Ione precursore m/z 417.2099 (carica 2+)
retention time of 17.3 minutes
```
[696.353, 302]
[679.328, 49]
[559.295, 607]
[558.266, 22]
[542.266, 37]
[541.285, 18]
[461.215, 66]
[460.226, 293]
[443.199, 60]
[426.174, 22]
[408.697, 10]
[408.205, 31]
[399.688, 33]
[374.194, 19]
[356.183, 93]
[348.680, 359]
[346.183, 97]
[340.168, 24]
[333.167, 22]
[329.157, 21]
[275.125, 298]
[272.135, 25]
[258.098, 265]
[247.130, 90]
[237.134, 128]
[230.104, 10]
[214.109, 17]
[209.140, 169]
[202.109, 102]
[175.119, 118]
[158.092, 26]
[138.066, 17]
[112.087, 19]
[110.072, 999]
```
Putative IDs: {"HHVNGNR": 0.99}
PTMs: none
Calculated monoisotopic mass: 832.4052 Da
Bond coverage: 5 of 6
Protein match: Mitochondrial peptide methionine sulfoxide reductase (MSRA, Q9UJ68)
Location: 50-56
Taxon: Homo sapiens
Measured neutral mass: 832.405 Da
Order not fixed by the main ion series: G5-N6
Ions assigned:
ion	m/z
H immonium	110.07
R-NH3 immonium	112.09
y1-NH3	158.09
y1	175.12
HV-CO internal	209.14
HV internal	237.13
a2	247.13
y2-NH3	272.14
b2	275.13
y3-NH3	329.16
y6-NH3²⁺	340.17
y3	346.18
y6²⁺	348.68
b3-H2O	356.18
b3	374.19
precursor-H2O²⁺	408.21
precursor-NH3²⁺	408.70
y4-NH3	443.20
y4	460.23
y5-NH3	542.27
y5	559.30
y6-NH3	679.33
y6	696.35

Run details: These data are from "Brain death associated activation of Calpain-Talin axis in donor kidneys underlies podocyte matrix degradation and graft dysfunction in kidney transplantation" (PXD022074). Taxonomy: Homo sapiens. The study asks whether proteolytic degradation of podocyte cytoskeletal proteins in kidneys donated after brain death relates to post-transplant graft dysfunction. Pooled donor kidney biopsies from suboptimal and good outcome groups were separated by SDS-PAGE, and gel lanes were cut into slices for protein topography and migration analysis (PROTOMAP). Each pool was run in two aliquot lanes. The sample: run type: fraction series; material: kidney cortex biopsy, pooled; fraction: gel slice 19. enzyme=trypsin. Recorded on Q Exactive HF.